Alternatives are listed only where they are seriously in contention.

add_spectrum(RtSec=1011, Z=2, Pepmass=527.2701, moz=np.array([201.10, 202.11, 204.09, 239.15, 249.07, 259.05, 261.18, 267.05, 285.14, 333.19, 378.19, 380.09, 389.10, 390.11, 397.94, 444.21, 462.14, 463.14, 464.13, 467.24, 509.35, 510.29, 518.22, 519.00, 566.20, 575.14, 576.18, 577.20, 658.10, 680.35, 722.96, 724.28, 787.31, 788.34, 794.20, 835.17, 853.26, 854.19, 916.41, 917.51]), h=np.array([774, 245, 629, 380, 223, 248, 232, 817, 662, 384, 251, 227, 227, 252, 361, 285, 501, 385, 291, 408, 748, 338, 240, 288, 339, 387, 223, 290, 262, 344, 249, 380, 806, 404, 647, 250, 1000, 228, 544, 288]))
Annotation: y6 at 658.10; y7 at 787.31; y8 at 916.41; b2 at 267.05; b4 at 467.24; b5 at 566.20; b6 at 680.35; b7 at 794.20; b2-H2O at 249.07; b3-H2O at 378.19; a2 at 239.15; p-H2O 2+ at 518.22; y7 isotope at 788.34; y8 isotope at 917.51
Putative peptide: HEEAVNNIK
ID confidence: 99%
Chemical formula: C44H72N14O16
Calculated mass: 1052.5251 Da
Precursor error: +0.5 ppm
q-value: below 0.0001
Order taken from the database: I8-K9

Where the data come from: The origin of the sample is Bacillus subtilis subsp. subtilis NCIB 3610 = ATCC 6051 = DSM 10. Conditions of this sample: strain: NCIB 3610; material: pellicle biofilm cells; time: 32 h. Digestion of the proteins employed trypsin. Fragmented by HCD. Fragment m/z values are accurate only to about 0.5.